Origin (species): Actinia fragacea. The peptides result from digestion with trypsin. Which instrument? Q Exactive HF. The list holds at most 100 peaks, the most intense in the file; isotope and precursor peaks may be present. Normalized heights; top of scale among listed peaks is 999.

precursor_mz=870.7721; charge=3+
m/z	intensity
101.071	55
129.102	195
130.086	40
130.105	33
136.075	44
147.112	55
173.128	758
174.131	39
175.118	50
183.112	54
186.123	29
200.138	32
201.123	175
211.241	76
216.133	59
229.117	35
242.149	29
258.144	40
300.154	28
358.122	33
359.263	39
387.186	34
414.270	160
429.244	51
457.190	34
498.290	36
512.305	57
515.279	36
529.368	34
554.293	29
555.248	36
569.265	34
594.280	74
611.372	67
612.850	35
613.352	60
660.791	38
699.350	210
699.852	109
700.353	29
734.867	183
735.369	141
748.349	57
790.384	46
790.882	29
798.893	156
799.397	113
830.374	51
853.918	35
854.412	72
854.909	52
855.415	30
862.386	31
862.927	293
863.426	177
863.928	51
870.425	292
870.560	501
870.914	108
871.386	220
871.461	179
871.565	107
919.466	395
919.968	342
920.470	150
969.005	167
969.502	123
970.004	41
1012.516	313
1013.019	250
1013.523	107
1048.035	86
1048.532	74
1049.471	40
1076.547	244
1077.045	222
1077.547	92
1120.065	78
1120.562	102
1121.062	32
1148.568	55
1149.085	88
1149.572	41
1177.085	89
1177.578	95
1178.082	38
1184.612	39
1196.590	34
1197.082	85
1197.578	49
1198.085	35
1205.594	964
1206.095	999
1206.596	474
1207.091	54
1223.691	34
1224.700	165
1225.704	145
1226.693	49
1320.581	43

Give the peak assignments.
175.118 -> y1; 748.349 -> y5; 594.280 -> y10^2+; 699.350 -> y12^2+; 734.867 -> y13^2+; 798.893 -> y14^2+; 862.927 -> y15^2+; 919.466 -> y16^2+; 969.005 -> y17^2+; 1012.516 -> y18^2+; 1048.035 -> y19^2+; 1076.547 -> y20^2+; 1120.065 -> y21^2+; 1148.568 -> y22^2+; 1177.085 -> y23^2+; 1205.594 -> y24^2+; 201.123 -> b2; 258.144 -> b3; 790.384 -> y14-NH3^2+; 853.918 -> y15-H2O^2+; 854.412 -> y15-NH3^2+; 1197.082 -> y24-NH3^2+; 183.112 -> b2-H2O; 569.265 -> b8-H2O; 1196.590 -> b14-NH3; 173.128 -> a2; 242.149 -> LQ internal; 101.071 -> immonium Q; 174.131 -> a2 M+1; 699.852 -> y12^2+ M+1; 700.353 -> y12^2+ M+2; 735.369 -> y13^2+ M+1; 790.882 -> y14-NH3^2+ M+1; 799.397 -> y14^2+ M+1; 854.909 -> y15-NH3^2+ M+1; 855.415 -> y15-NH3^2+ M+2; 863.426 -> y15^2+ M+1; 863.928 -> y15^2+ M+2; 919.968 -> y16^2+ M+1; 920.470 -> y16^2+ M+2; 969.502 -> y17^2+ M+1; 970.004 -> y17^2+ M+2; 1013.019 -> y18^2+ M+1; 1013.523 -> y18^2+ M+2; 1048.532 -> y19^2+ M+1; 1077.045 -> y20^2+ M+1; 1077.547 -> y20^2+ M+2; 1120.562 -> y21^2+ M+1; 1121.062 -> y21^2+ M+2; 1177.578 -> y23^2+ M+1; 1178.082 -> y23^2+ M+2; 1197.578 -> y24-NH3^2+ M+1; 1198.085 -> y24-NH3^2+ M+2; 1206.095 -> y24^2+ M+1; 1206.596 -> y24^2+ M+2; 1207.091 -> y24^2+ M+3

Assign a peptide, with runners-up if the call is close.
TVGGGSGASVLQQAPLPVAGDREC(cam)QR
Estimated confidence: very strong, 99%
Further peaks fit a co-eluting peptide: IDASKPPNLVTDQVLK, charge 2, m/z 869.49; its peaks: 147.112 -> y1; 229.117 -> b2; 300.154 -> b3; 359.263 -> y3; 387.186 -> b4; 515.279 -> b5; 1223.691 -> y11